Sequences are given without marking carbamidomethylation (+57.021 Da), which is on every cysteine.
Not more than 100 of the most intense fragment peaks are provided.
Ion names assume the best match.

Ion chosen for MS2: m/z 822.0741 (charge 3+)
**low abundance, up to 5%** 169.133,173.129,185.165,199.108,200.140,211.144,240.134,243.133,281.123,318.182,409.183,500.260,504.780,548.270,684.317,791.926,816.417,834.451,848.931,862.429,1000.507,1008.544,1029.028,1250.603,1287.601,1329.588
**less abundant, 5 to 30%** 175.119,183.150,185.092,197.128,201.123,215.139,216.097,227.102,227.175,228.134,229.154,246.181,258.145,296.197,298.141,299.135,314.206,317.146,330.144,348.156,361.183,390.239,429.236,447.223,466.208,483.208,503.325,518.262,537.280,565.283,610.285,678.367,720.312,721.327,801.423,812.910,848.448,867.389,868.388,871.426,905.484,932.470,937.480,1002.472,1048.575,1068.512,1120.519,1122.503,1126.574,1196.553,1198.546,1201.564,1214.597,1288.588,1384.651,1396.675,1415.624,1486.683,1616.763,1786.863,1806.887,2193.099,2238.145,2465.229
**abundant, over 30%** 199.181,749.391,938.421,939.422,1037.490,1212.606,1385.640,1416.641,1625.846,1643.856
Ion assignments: y2-17 229.15, y2 246.18, b3 409.18, b4 466.21, y8^2 504.78, b7 749.39, b9 905.48, y8 1008.54, y12 1396.68, y14 1616.76, y16 1786.86, y20 2193.10
Hits:
* [Carbamyl]-LDHGVLAVGYGTDDGKDYWLVK (confidence 30%)

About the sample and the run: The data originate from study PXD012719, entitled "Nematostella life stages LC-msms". Organism(s): Nematostella vectensis. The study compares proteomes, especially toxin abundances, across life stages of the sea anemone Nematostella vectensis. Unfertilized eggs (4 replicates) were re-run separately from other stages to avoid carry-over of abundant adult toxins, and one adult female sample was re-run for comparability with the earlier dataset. Enzymatic digestion was performed using trypsin. Instrument of acquisition: Q Exactive. Peaks come from MaxQuant's processed lists, in which most multiply charged fragments are given as 1+.